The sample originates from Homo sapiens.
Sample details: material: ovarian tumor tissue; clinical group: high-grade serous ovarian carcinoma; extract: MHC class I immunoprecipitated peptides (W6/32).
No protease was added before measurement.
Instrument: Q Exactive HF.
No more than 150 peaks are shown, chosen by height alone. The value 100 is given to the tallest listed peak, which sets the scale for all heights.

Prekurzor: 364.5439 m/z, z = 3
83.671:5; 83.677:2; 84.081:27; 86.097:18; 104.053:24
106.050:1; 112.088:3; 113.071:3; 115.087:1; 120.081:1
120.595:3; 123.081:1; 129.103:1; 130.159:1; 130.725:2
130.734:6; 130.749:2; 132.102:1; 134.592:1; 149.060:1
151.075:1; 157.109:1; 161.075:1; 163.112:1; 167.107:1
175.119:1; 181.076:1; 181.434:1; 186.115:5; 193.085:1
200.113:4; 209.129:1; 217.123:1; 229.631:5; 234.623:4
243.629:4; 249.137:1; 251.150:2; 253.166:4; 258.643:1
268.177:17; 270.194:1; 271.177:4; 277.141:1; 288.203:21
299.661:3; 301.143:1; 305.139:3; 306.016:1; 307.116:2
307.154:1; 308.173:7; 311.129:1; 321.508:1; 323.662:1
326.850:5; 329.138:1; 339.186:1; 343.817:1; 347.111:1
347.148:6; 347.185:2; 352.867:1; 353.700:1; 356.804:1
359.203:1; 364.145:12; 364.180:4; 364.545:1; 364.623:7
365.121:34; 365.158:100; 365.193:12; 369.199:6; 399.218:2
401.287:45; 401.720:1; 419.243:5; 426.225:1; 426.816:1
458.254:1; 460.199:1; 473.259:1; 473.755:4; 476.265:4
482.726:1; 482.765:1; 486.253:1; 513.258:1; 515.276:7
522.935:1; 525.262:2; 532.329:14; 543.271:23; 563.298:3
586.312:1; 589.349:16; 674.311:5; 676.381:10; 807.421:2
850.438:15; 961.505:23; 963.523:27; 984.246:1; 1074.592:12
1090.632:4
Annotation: 401.287 = y3 | 84.081 = K-NH3 immonium | 963.523 = y8 | 104.053 = M immonium | 543.271 = b5-NH3 | 288.203 = y2 | 86.097 = L/I immonium | 268.177 = b2-NH3 | 589.349 = y5 | 532.329 = y4 | 676.381 = y6 | 674.311 = b6-NH3 | 243.629 = b4-NH3²⁺ | 473.755 = y8-NH3²⁺ | 200.113 = b3-NH3²⁺ | 271.177 = y2-NH3 | 112.088 = R-NH3 immonium | 807.421 = y7 | 399.218 = b3-NH3 | 458.254 = int GMIR | 134.592 = b2-NH3²⁺ | 473.259 = y8-H2O²⁺ | 486.253 = b4-NH3 | 132.102 = y1 | 270.194 = y2-H2O | 364.545 = precursor³⁺
Putative IDs:
#1 KRMSGMIRL (almost certain)
Molecular formula: C45H86N16O11S2; Calculated monoisotopic mass: 1090.6103 Da; Mass error: -0.4 ppm; Backbone bonds with an ion: 8 of 8; Protein match: mRNA export factor GLE1 (GLE1, Q53GS7); Species: Homo sapiens; Order not shown by the fragments: none